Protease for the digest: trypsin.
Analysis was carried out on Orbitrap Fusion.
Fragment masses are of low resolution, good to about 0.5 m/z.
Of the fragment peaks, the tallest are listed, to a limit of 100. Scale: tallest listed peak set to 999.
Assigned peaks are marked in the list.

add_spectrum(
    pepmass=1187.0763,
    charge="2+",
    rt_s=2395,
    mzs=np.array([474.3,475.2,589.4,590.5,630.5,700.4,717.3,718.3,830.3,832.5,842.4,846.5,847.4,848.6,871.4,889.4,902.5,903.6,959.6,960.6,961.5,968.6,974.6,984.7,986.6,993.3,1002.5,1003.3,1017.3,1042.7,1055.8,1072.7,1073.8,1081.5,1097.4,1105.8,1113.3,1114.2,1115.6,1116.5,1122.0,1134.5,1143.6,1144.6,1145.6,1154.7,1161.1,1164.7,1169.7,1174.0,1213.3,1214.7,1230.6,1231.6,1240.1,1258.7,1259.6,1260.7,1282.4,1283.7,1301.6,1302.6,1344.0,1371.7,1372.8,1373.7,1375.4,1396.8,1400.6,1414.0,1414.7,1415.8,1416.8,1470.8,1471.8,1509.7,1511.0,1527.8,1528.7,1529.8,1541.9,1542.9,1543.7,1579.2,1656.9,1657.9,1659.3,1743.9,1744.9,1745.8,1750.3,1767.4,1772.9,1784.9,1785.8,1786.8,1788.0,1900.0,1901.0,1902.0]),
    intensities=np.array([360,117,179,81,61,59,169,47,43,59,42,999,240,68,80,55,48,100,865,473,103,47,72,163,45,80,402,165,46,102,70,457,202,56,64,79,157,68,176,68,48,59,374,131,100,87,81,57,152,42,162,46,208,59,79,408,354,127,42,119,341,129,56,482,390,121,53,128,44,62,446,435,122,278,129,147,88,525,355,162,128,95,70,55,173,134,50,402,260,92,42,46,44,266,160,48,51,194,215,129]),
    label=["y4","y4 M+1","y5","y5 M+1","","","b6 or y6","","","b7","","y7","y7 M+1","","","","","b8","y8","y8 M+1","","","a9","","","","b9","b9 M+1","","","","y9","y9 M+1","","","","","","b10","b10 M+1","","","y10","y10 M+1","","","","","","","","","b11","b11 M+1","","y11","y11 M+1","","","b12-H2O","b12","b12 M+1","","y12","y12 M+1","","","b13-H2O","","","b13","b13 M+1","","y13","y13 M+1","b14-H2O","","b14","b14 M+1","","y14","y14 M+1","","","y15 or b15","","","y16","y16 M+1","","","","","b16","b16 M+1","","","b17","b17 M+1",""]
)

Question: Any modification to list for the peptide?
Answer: Yes. Mods: carbamidomethylation on C2.

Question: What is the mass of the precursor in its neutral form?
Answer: Using (m/z − 1.00728) × 2, the mass is 2372.138 Da.

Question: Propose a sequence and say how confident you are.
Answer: IC(cam)DQISDAVLDAIIEQDPMAR
Assignment confidence: confident

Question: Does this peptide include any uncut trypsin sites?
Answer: No missed sites.

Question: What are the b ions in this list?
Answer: b7, b8, b9, b10, b11, b12, b13, b14, b16 and b17.